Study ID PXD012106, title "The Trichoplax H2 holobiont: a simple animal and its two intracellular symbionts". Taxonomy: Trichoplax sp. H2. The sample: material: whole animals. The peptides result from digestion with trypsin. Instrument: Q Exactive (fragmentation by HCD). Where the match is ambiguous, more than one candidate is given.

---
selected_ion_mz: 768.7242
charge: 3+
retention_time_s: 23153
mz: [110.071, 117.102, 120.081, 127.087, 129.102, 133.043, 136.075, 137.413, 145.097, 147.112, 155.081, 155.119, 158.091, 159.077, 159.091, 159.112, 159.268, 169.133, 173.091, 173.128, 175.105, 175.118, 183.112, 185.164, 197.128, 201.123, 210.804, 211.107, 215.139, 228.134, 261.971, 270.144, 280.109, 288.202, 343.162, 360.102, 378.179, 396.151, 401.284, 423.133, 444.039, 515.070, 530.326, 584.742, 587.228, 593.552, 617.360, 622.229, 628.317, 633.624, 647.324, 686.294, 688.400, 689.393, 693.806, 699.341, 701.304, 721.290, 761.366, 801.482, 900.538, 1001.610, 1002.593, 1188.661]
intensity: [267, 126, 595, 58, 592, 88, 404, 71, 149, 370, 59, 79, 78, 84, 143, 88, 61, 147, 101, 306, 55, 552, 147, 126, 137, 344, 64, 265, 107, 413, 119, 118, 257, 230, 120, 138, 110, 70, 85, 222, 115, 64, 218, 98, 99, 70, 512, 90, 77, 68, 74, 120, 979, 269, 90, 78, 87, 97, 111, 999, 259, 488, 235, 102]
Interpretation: VQDDEVGDGTTSVTVLASELLR [99%]
Modified residues: none
Elemental formula: C96H162N26O39
Calculated mass: 2303.1492 Da
Share of listed intensity explained: 50%
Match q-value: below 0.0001
Protein: T-complex protein 1 subunit beta (TRIADDRAFT_61824, B3SC24)
Precursor neutral mass: 2303.151 Da
Order taken from the database: V1-Q2, D4-E5, G7-V13
What each peak is:
mz,ion
158.091,y1-17
159.077,internal GT
173.128,internal VT-28
175.118,y1
183.112,internal VT-18
201.123,internal VT
211.107,b2-17
228.134,b2
288.202,y2
343.162,b3
360.102,internal DDE
401.284,y3
530.326,y4
587.228,b5
617.360,y5
686.294,b6
688.400,y6
801.482,y7
900.538,y8
1001.610,y9